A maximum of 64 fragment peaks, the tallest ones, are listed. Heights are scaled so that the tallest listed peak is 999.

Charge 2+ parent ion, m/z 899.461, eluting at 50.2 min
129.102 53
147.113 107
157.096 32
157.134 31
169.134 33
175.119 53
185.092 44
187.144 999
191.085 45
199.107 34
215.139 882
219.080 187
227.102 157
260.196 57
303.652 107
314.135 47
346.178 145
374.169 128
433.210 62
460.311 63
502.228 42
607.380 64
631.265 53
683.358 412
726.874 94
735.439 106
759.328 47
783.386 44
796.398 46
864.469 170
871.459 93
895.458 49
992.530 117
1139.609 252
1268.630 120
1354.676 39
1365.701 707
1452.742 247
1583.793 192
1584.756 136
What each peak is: y1-H2O (129.102), y1 (147.113), a2 (187.144), int. TP (199.107), b2 (215.139), y2 (260.196), int. TPD (314.135), b3 (346.178), y4 (460.311), y5 (607.380), y12++ (726.874), y6 (735.439), y13-H2O++ (783.386), y7 (864.469), y8 (992.530), y9 (1139.609), y12 (1452.742), y13 (1583.793)
Plausible peptides:
1. TIMTPDFQEQFSLLK, probability 99%
Matched intensity: 58%
Precursor neutral mass: 1796.907 Da
Residues the ladder does not order: T1-I2, T4-D6, S12-L13

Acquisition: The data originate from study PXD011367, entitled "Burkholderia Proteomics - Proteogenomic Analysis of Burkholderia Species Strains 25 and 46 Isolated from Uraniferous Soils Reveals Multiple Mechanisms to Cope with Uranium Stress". Material from Burkholderia sp. H5.7(2011) was analysed. Proteolysis was carried out with trypsin. Instrument used: Q Exactive.